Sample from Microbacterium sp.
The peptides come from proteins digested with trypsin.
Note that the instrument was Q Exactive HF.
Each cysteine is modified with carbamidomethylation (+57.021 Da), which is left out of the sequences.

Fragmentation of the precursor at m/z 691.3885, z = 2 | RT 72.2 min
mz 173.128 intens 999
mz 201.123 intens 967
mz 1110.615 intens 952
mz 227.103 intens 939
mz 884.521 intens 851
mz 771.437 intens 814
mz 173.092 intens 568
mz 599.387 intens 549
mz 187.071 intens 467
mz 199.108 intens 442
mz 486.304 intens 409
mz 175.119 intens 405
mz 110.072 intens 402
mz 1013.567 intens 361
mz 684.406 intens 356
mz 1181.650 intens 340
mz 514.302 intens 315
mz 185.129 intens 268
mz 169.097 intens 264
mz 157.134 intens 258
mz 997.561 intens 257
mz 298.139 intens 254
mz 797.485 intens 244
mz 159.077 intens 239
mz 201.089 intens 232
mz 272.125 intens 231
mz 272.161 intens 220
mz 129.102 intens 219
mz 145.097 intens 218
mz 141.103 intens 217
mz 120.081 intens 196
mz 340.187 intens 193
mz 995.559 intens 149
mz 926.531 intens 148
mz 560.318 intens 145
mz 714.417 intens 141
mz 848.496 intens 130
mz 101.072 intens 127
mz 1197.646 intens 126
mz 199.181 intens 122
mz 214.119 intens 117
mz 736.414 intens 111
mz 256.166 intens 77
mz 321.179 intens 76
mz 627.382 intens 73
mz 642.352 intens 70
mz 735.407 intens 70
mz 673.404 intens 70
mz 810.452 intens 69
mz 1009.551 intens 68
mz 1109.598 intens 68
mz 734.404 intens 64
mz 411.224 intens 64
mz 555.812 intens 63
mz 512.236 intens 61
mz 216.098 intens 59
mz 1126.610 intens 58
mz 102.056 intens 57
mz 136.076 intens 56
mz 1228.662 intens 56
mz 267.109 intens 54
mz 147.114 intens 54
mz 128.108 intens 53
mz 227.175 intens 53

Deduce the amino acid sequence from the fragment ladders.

A neutral mass of 1380.762 Da follows from the precursor at m/z 691.3885 with charge 2+.

From a start of water plus a proton (19.018), the y ions read from the C-terminal end:
y1 175.119: +156.101 = R
y 486.304: +311.185 = an unresolved gap
y 599.387: +113.083 = L/I
y 714.417: +115.030 = D
y 771.437: +57.020 = G
y 884.521: +113.084 = L/I
y 1013.567: +129.046 = E
y 1110.615: +97.048 = P
y 1181.650: +71.035 = A
From: last y ion; to: whole peptide (MH+); difference: 200.12 = a gap, perhaps L/I + S, or T + V

b series from the N-terminal end, starting value H+ (1.007):
b2 201.123: +200.116 = a gap, perhaps L/I + S, or T + V
b3 272.161: +71.038 = A

Combined: <gap 200.116>APELGDL<gap 311.185>R. These steps give only the mass of each gap. Any L could be I.

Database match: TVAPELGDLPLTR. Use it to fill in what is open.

The gap of 200.116 is TV, calculated 200.116.
The gap of 311.185 is PLT, calculated 311.185.
Whole peptide: calculated 1380.761 Da, measured 1380.762.

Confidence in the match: very high, 99%
Peak identities:
- 102.06: Imm-E
- 141.10: AP-28 internal
- 169.10: AP internal
- 173.13: a2
- 175.12: y1
- 199.11: PE-28 internal
- 201.12: b2
- 227.10: PE internal
- 272.16: b3
- 298.14: APE internal
- 340.19: PEL internal
- 411.22: APEL internal
- 486.30: y4
- 512.24: PELGD internal
- 555.81: y10(2+)
- 599.39: y5
- 714.42: y6
- 771.44: y7
- 884.52: y8
- 995.56: y9-18
- 1013.57: y9
- 1110.62: y10
- 1181.65: y11